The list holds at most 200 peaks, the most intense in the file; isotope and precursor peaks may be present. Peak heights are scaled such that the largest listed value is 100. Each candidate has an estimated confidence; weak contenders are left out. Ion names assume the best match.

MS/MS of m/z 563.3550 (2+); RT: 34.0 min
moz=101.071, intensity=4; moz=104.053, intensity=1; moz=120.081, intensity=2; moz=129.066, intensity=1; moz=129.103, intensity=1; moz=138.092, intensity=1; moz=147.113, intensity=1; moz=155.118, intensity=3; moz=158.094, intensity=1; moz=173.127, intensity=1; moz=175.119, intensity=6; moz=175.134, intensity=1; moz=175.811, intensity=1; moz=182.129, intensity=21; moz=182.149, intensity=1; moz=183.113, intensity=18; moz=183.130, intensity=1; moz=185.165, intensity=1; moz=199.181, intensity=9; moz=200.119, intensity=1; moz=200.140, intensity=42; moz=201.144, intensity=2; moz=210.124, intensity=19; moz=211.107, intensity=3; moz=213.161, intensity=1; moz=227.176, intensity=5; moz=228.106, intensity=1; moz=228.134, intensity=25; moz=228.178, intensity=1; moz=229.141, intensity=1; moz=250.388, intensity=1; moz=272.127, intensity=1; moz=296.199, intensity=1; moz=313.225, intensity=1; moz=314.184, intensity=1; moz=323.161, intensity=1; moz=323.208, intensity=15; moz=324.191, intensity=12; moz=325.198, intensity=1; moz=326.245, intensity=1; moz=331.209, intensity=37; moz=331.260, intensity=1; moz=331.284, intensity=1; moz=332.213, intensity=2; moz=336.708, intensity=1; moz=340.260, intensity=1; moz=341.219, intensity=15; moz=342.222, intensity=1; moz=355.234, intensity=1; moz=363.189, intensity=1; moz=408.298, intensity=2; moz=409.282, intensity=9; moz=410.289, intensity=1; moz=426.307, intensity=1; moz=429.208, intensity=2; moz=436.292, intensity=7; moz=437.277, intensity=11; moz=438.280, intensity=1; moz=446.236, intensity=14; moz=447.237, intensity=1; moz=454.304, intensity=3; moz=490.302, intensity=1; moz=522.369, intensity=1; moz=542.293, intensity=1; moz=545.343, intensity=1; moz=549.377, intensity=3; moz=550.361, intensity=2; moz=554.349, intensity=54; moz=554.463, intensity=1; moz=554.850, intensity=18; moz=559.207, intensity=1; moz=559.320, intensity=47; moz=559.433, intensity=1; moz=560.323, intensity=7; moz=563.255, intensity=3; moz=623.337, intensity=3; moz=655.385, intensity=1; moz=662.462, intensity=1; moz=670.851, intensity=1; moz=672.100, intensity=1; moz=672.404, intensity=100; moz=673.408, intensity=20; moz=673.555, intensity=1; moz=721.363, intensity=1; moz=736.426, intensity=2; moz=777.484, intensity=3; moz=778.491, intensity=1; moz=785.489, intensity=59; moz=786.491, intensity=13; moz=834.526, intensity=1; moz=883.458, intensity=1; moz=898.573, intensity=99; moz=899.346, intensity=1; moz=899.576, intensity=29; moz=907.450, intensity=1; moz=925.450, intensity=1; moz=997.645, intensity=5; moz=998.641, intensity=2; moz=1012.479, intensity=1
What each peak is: 101.071 (a1) | 158.094 (y1-NH3) | 175.119 (y1) | 185.165 (int. VL-CO) | 199.181 (int. LI-CO) | 200.140 (a2) | 201.144 (a2 isotope) | 210.124 (b2-H2O) | 211.107 (b2-NH3) | 213.161 (int. VL) | 227.176 (int. LI) | 228.134 (b2) | 228.178 (int. LI isotope) | 272.127 (int. DGV) | 313.225 (a3) | 314.184 (y3-NH3) | 323.208 (b3-H2O) | 324.191 (b3-NH3) | 325.198 (b3-NH3 isotope) | 326.245 (int. VLI) | 331.209 (y3) | 332.213 (y3 isotope) | 336.708 (y6++) | 340.260 (int. LII) | 341.219 (b3) | 342.222 (b3 isotope) | 426.307 (a4) | 429.208 (y4-NH3) | 436.292 (b4-H2O) | 437.277 (b4-NH3) | 438.280 (b4-NH3 isotope) | 446.236 (y4) | 447.237 (y4 isotope) | 454.304 (b4) | 542.293 (y5-NH3) | 549.377 (b5-H2O) | 550.361 (b5-NH3) | 554.349 (parent-H2O++) | 554.850 (parent-H2O++ isotope) | 559.320 (y5) | 560.323 (y5 isotope) | 662.462 (b6-H2O) | 672.404 (y6) | 673.408 (y6 isotope) | 777.484 (b7-H2O) | 778.491 (b7-H2O isotope) | 785.489 (y7) | 786.491 (y7 isotope) | 898.573 (y8) | 899.576 (y8 isotope) | 997.645 (y9) | 998.641 (y9 isotope)
Proposed sequence: QVLIIIDGVR (high)
Molecular formula: C51H92N14O14; Error: +3.3 ppm; Intensity explained: 88%; Cleavages seen: 8 of 9; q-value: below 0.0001; Neutral mass: 1124.695 Da; Order taken from the database: G8-V9

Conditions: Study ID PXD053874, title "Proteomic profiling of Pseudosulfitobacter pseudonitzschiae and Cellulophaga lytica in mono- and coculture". Species in the dataset: Cellulophaga lytica and Pseudosulfitobacter pseudonitzschiae. Recorded for this sample: material: cells from agar colonies; medium: RMAR agar (1.2% agar). The digesting enzyme was trypsin. Instrument = Orbitrap Exploris 480; fragmentation = HCD.